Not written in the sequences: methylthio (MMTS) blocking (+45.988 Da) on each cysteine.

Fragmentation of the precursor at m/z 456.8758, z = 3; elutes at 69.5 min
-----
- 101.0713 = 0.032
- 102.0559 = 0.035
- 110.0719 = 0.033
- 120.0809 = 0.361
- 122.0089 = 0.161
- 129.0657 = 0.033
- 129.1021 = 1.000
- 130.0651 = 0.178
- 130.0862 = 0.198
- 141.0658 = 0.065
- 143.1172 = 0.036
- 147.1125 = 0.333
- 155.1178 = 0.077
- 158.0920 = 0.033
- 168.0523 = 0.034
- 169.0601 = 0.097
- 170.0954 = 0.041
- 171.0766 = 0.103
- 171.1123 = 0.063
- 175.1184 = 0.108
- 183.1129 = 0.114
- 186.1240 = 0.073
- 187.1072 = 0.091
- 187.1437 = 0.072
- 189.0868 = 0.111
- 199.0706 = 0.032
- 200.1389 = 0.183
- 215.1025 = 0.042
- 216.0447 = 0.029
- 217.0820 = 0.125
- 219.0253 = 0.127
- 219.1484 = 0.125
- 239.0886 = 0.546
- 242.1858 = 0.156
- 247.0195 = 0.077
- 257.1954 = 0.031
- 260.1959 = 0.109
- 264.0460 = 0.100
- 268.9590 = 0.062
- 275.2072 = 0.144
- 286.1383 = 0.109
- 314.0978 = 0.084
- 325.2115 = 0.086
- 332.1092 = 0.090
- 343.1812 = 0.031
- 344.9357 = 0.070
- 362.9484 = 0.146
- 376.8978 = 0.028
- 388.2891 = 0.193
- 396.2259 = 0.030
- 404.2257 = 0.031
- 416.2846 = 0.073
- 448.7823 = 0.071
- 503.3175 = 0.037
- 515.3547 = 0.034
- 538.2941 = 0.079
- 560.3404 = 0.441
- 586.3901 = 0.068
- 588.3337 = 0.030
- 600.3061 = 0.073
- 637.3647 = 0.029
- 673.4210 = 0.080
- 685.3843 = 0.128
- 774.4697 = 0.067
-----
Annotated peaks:
mz,ion
147.11,y1 +K
275.21,y2 +K
388.29,y3 +L
503.32,y4 +D
560.34,y5 +G
673.42,y6 +I
774.47,y7 +T
264.05,b2 +CN
129.10,y1-H2O
130.09,y1-NH3
257.20,y2-H2O
247.02,b2-NH3
122.01,a1
286.14,int(IGD)
314.10,int(TDD-H2O)
332.11,int(TDD)
Interpretation: CNTDDTIGDLKK, firm, 99%
Modified residues: only the fixed ones; Calculated monoisotopic mass: 1367.6061 Da; Precursor error: -0.4 ppm; Explained intensity: 42%; Protein: Ubiquitin-like protein 5 (UBL5, Q9BZL1); Protein's organism: Homo sapiens

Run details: The sample was taken from Homo sapiens. The sample: material: nuclear extract of leukemia cells; treatment: anti-BRD4 pull-down; extract: BRD4 immunopurification, on-bead digest. Proteolysis: trypsin. Note that the data were acquired on Q Exactive with HCD fragmentation.